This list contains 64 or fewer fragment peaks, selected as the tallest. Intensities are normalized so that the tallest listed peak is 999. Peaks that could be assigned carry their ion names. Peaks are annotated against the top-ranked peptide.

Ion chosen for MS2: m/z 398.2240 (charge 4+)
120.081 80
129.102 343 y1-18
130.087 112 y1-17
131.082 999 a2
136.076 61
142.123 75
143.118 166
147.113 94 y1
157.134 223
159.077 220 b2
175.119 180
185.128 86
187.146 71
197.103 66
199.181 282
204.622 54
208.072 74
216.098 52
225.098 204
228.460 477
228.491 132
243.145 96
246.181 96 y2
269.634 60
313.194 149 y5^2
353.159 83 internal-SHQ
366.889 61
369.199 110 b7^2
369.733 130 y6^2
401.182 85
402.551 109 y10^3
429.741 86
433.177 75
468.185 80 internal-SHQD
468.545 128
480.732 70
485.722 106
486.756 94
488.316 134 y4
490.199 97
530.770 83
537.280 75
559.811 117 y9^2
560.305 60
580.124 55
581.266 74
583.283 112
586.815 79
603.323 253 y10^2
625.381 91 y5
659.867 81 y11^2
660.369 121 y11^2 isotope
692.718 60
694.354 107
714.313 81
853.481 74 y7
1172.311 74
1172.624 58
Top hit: SALLSHQDIHNKVK [99%]
Elemental formula: C69H116N22O21 | Theoretical neutral mass: 1588.8685 Da | Precursor mass error: -1.0 ppm | Intensity explained: 45% | Cleavages seen: 10 of 13 | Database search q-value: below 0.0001 | Protein match: Zinc finger protein with KRAB and SCAN domains 8 (ZKSCAN8, Q15776) | Protein positions: 363-376 | Organism: Homo sapiens | Neutral mass: 1588.867 Da

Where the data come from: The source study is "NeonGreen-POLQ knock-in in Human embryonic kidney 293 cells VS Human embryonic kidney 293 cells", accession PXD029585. The sample analysed here came from Homo sapiens. Sample details: strain: HEK-293T; material: nuclear extract; extract: mNeonGreen-Trap immunoprecipitation. Proteolysis: trypsin. Spectra were acquired by HCD fragmentation; the instrument was Orbitrap Exploris 480.